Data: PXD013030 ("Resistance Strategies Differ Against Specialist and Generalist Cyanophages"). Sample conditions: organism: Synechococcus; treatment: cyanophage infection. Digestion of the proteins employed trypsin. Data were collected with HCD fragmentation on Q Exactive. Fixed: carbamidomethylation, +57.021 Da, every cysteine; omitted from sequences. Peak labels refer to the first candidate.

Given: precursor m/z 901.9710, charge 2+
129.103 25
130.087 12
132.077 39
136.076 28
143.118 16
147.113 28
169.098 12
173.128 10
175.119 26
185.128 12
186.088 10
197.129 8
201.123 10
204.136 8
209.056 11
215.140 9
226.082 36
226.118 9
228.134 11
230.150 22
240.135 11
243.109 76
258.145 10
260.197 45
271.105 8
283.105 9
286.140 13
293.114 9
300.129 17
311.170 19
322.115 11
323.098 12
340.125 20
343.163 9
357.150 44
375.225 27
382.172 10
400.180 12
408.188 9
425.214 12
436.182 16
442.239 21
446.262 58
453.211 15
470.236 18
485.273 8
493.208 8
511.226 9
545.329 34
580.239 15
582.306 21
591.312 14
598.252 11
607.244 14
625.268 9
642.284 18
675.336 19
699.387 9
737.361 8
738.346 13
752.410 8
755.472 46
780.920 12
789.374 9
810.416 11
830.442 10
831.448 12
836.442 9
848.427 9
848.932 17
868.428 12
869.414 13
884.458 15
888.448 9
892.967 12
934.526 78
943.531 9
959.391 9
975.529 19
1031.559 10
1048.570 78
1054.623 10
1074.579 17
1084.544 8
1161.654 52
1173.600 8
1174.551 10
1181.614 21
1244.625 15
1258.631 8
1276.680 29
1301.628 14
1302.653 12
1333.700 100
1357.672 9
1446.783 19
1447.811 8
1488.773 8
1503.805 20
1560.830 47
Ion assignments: no assignments
Match: not identified